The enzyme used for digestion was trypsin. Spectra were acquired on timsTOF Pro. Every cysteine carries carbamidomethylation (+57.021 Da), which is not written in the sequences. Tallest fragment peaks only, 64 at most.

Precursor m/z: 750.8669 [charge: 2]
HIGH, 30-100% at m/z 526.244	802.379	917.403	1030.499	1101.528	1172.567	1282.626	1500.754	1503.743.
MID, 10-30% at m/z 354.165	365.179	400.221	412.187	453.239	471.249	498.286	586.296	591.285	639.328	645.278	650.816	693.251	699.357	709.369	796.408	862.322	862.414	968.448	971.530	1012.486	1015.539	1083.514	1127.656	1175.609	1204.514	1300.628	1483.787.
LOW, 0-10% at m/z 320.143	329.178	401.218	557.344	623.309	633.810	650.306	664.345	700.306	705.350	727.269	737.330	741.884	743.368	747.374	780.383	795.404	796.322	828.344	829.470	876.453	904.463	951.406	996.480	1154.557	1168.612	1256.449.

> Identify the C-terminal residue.
A = alanine.

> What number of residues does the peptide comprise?
Residues: 14.

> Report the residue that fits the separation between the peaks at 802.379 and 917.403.
The match is aspartate (D): gap 115.024, residue mass 115.027.

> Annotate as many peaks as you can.
y4+ = 412.187; y5+ = 526.244; y6+ = 639.328; y7+ = 802.379; y8+ = 917.403; y9+ = 1030.499; y10+ = 1101.528; y11+ = 1172.567; y12+ = 1300.628; y12++ = 650.816; b3+ = 329.178; b4+ = 400.221; b5+ = 471.249; b7+ = 699.357; b8+ = 862.414; y9-H2O+ = 1012.486; y10-H2O+ = 1083.514; y11-H2O+ = 1154.557; y12-H2O+ = 1282.626; b5-H2O+ = 453.239; b12-NH3++ = 633.810; prec-H2O++ = 741.884

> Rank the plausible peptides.
TVQAAIDYINGHQA (secure)

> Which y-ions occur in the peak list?
y4, y5, y6, y7, y8, y9, y10, y11 and y12.

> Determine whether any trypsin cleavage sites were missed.
No.

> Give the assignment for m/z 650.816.
That's y12++ at m/z 650.816, in other words the last 12 residues (QAAIDYINGHQA), charge 2+.